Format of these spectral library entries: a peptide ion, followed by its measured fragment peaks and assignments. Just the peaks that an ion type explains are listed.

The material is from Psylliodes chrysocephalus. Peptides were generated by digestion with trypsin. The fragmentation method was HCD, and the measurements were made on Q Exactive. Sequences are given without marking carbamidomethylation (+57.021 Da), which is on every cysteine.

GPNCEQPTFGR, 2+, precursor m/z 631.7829
- 1108.49(191) "y9"
- 994.44(322) "y8"
- 834.40(255) "y7"
- 705.37(351) "y6"
- 688.34(41) "y6-NH3"
- 686.25(38) "b6"
- 603.27(131) "y10(2+)"
- 577.31(1000) "y5"
- 540.18(43) "b5-H2O"
- 429.16(93) "b4"
- 379.21(106) "y3"
- 290.08(103) "internal CE"
- 269.12(109) "b3"
- 252.10(100) "b3-NH3"
- 232.14(156) "y2"
- 226.12(49) "internal QP"
- 212.10(91) "internal PN"
- 175.12(189) "y1"
- 155.08(170) "b2"
- 133.04(44) "imm. C(cam)"
- 127.09(266) "a2"
Conf.: 0.99